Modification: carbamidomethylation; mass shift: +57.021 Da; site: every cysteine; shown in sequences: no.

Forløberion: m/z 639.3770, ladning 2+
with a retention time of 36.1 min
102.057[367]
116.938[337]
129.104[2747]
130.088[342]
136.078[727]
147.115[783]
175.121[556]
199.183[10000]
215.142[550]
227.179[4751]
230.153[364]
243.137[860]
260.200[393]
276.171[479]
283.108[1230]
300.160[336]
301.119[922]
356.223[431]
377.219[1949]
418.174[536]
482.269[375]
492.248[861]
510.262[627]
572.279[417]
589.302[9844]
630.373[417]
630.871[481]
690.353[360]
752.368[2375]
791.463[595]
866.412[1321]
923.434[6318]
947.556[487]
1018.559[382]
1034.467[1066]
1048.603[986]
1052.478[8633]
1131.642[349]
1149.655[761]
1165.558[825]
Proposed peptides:
#1 KTTGVSTTELLK	very likely, 90%
Mods: none | Error: +12.2 ppm | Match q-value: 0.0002 | Protein match: Glycine--tRNA ligase beta subunit (glyS, A0A1D2LCX4) | Protein positions: 120-131 | Observed mass: 1276.739 Da | Residues the ladder does not order: G4-V5, S6-L10
Fragment matches: 102.057: imm E, 129.104: y1-H2O, 130.088: y1-NH3, 147.115: y1, 230.153: b2, 260.200: y2, 630.373: parent-H2O²⁺, 630.871: parent-NH3²⁺, 791.463: y7, 947.556: y9, 1018.559: b10, 1048.603: y10, 1131.642: b11, 1149.655: y11

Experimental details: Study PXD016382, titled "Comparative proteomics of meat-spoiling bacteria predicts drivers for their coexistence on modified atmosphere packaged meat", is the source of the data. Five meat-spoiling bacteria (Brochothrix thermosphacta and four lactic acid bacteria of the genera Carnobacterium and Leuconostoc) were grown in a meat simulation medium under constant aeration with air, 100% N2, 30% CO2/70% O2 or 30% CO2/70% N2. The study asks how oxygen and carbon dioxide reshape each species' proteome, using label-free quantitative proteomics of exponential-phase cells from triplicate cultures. Sample details: material: bacterial cells; medium: meat simulation medium; time: exponential growth phase. Proteolysis was carried out with trypsin. Data were collected with HCD fragmentation on Q Exactive HF-X.